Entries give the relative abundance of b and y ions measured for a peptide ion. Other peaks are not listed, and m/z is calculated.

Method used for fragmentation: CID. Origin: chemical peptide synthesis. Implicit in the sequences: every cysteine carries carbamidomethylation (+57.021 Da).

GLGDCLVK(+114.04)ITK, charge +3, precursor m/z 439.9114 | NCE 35
(171.113 : 5) "b2"
(248.160 : 1) "y2"
(302.195 : 1) "y4++"
(361.245 : 1) "y3"
(488.286 : 2) "y7++"
(545.800 : 2) "y8++"
(574.311 : 100) "y9++"
(603.382 : 4) "y4"
(616.276 : 1) "b6"
(630.853 : 1) "y10++"

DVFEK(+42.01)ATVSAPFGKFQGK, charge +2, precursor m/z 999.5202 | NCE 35
(332.193 : 1) "y3"
(479.261 : 12) "y4"
(491.214 : 3) "b4"
(594.301 : 1) "b11++"
(607.356 : 3) "y5"
(633.846 : 2) "y12++"
(661.319 : 10) "b5"
(664.378 : 7) "y6"
(669.364 : 3) "y13++"
(696.346 : 1) "b13++"
(732.356 : 12) "b6"
(754.417 : 18) "y14++"
(760.393 : 2) "b14++"
(811.446 : 6) "y7"
(818.938 : 7) "y15++"
(833.404 : 11) "b7"
(833.927 : 4) "b15++"
(892.473 : 21) "y16++"
(897.957 : 3) "b16++"
(908.499 : 85) "y8"
(926.467 : 4) "b17++"
(932.472 : 10) "b8"
(942.007 : 16) "y17++"
(979.536 : 36) "y9"
(1019.504 : 3) "b9"
(1066.568 : 100) "y10"
(1090.542 : 1) "b10"
(1165.636 : 26) "y11"
(1187.594 : 2) "b11"
(1266.684 : 42) "y12"
(1337.721 : 30) "y13"
(1507.827 : 6) "y14"
(1519.779 : 1) "b14"
(1636.869 : 2) "y15"
(1666.848 : 6) "b15"
(1794.906 : 8) "b16"

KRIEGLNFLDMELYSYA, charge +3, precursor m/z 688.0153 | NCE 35
(253.118 : 7) "y2"
(340.150 : 4) "y3"
(479.777 : 3) "b8++"
(503.214 : 4) "y4"
(536.319 : 8) "b9++"
(593.833 : 6) "b10++"
(616.298 : 3) "y5"
(659.353 : 7) "b11++"
(723.874 : 11) "b12++"
(745.340 : 1) "y6"
(780.416 : 32) "b13++"
(861.948 : 69) "b14++"
(876.381 : 1) "y7"
(905.464 : 100) "b15++"
(986.995 : 68) "b16++"
(991.408 : 3) "y8"

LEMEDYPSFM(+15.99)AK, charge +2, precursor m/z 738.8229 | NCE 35
(243.134 : 10) "b2"
(365.185 : 4) "y3"
(374.174 : 4) "b3"
(503.217 : 7) "b4"
(512.254 : 3) "y4"
(599.286 : 6) "y5"
(618.244 : 58) "b5"
(682.281 : 3) "y11++"
(696.339 : 100) "y6"
(781.307 : 28) "b6"
(859.402 : 31) "y7"
(878.360 : 2) "b7"
(974.429 : 29) "y8"
(1103.471 : 17) "y9"
(1112.460 : 3) "b9"
(1234.512 : 22) "y10"
(1259.496 : 2) "b10"
(1330.533 : 2) "b11"

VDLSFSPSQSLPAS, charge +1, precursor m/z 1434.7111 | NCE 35
(649.319 : 1) "b6"
(786.399 : 24) "y8"
(833.404 : 2) "b8"
(873.431 : 15) "y9"
(961.463 : 12) "b9"
(1020.500 : 6) "y10"
(1048.495 : 11) "b10"
(1107.532 : 12) "y11"
(1161.579 : 100) "b11"
(1220.616 : 4) "y12"
(1329.668 : 23) "b13"

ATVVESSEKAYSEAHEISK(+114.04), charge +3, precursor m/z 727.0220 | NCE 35
(261.156 : 8) "y1"
(272.160 : 2) "b3"
(348.188 : 13) "y2"
(371.229 : 3) "b4"
(399.709 : 1) "y6++"
(461.272 : 3) "y3"
(466.240 : 1) "b9++"
(500.271 : 3) "b5"
(501.759 : 2) "b10++"
(507.746 : 1) "y8++"
(583.290 : 2) "b11++"
(587.304 : 3) "b6"
(589.278 : 2) "y9++"
(590.314 : 3) "y4"
(624.796 : 2) "y10++"
(626.806 : 2) "b12++"
(674.336 : 1) "b7"
(688.844 : 100) "y11++"
(691.328 : 7) "b13++"
(753.365 : 2) "y12++"
(795.376 : 4) "b15++"
(796.881 : 4) "y13++"
(798.410 : 4) "y6"
(803.378 : 2) "b8"
(840.397 : 9) "y14++"
(859.897 : 21) "b16++"
(904.919 : 29) "y15++"
(916.439 : 24) "b17++"
(927.453 : 3) "y7"
(931.473 : 7) "b9"
(954.453 : 35) "y16++"
(959.955 : 22) "b18++"
(1002.510 : 6) "b10"
(1003.987 : 12) "y17++"
(1014.485 : 5) "y8"
(1165.573 : 2) "b11"
(1177.548 : 1) "y9"